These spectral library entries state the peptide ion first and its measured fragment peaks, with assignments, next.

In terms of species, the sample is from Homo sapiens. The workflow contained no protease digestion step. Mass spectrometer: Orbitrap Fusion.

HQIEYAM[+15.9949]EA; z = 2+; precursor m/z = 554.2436
742.355:100.0 (b6),
173.445:63.8,
671.318:40.5 (b5),
201.087:38.9 (y2-H2O),
508.255:34.0 (b4),
110.071:31.6 (imm(H)),
266.126:28.6 (b2),
889.398:13.2 (b7),
879.061:11.0,
316.459:10.2,
714.360:10.2 (a6),
421.273:10.1,
316.436:9.8,
277.086:9.1 (int M[+15.9949]E),
421.349:8.8,
599.083:8.4,
879.230:8.4,
155.093:7.8,
173.436:7.4,
588.481:7.3,
316.501:7.1,
361.200:6.9 (b3-H2O),
421.318:6.8,
129.103:6.5,
379.210:6.3 (b3),
372.002:6.2,
316.482:6.1,
188.071:5.7,
369.982:5.5,
354.564:5.5,
378.157:5.1,
134.613:5.1,
272.453:4.8,
102.055:4.7 (imm(E)),
228.997:4.6,
155.082:4.6,
134.623:4.4,
134.607:4.3,
177.546:4.2,
212.755:4.2
Probability correct: 99%

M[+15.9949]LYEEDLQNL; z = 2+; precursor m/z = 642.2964
1032.452:100.0,
797.304:99.1 (b6),
159.113:82.3,
424.191:63.8 (b3),
136.076:46.4 (imm(Y)),
229.119:37.8 (y2-NH3),
233.132:35.4 (a2),
869.387:33.2,
187.108:32.0,
754.363:31.8,
553.233:31.2 (b4),
261.127:31.1 (b2),
537.184:26.7 (int YEED),
246.145:26.5 (y2),
294.145:25.4,
212.092:25.0,
790.393:22.0,
217.082:20.9,
1097.448:20.6,
818.366:19.7,
101.070:18.9 (imm(Q)),
682.277:17.1 (b5),
933.391:17.1,
173.442:17.1,
293.114:16.4,
120.081:16.3,
360.193:15.2 (b3-CH4SO),
733.302:14.0 (b6-CH4SO),
919.440:14.0,
314.145:12.9,
1096.456:12.9,
189.087:12.8,
200.139:12.5,
166.087:11.7,
357.178:11.2 (y3-NH3),
339.167:10.9,
132.102:10.6 (y1),
1015.447:10.6,
846.389:9.8 (b7-CH4SO),
422.158:9.7 (int YEE)
Probability correct: 99%